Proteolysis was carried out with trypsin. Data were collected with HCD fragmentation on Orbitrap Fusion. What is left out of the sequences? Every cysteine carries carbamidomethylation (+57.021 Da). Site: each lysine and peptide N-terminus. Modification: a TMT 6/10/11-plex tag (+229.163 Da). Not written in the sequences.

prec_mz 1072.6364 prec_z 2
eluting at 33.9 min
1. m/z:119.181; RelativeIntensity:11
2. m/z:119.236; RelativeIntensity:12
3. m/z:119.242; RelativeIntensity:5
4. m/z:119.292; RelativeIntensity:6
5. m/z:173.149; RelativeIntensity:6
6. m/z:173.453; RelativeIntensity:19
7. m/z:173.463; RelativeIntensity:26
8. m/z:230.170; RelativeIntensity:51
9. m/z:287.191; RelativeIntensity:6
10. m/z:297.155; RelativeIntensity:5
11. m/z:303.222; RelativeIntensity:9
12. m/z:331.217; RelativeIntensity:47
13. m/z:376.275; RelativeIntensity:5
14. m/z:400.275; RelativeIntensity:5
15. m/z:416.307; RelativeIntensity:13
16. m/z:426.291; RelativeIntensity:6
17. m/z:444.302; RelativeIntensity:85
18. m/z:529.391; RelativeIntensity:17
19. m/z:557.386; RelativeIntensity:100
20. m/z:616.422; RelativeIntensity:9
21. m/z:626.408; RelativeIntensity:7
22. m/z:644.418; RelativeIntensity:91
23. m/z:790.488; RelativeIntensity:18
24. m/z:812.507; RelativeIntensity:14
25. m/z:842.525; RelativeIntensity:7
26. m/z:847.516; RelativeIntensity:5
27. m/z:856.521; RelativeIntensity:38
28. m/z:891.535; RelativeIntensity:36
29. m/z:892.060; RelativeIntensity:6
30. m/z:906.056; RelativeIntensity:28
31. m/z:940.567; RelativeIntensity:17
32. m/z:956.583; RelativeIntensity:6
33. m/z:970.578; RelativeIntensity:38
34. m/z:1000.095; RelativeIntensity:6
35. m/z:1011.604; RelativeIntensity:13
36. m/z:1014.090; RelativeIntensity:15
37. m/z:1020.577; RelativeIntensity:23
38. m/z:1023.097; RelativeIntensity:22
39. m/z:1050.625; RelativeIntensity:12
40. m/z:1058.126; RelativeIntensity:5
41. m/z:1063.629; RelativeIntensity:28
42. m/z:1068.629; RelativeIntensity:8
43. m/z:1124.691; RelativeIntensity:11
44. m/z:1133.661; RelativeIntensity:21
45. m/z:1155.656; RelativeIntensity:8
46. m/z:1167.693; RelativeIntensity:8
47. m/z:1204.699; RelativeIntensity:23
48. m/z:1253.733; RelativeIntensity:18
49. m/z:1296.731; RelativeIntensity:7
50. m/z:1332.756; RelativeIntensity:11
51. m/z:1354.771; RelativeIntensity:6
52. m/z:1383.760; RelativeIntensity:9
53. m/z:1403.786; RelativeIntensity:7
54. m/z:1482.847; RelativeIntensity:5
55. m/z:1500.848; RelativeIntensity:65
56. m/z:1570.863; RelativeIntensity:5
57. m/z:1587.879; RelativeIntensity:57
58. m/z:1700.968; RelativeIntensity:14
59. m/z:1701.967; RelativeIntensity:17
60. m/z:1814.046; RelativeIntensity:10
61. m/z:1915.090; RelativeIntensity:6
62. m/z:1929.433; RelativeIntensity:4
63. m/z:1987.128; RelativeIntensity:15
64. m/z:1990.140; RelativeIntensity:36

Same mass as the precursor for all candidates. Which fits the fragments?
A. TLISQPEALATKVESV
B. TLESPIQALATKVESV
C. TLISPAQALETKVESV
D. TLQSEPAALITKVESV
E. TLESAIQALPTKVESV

C
In terms of matched b and y ions, the counts are 16 for A, 12 for B, 25 for C, 12 for D and 12 for E.

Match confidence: 0.99
Fragment matches:
557.386,b3
644.418,b4
444.302,b2
1500.848,y12
1587.879,y13
230.170,tag ion
331.217,b1
970.578,b14++
856.521,b12++
891.535,y6
906.056,b13++
1063.629,parent-H2O++
1204.699,y9
1020.577,y7
1133.661,y8
790.488,y5
1253.733,b10
1701.967,y14 iso1
940.567,b7
529.391,a3
1014.090,b15++
812.507,b6
1700.968,y14
1011.604,b8
416.307,a2
1332.756,y10
1124.691,b9
1814.046,y15
303.222,a1
616.422,a4
626.408,b4-H2O
1403.786,y11
426.291,b2-H2O
1354.771,b11
847.516,b12-H2O++
1570.863,y13-NH3
1482.847,y12-H2O
297.155,int. PAQ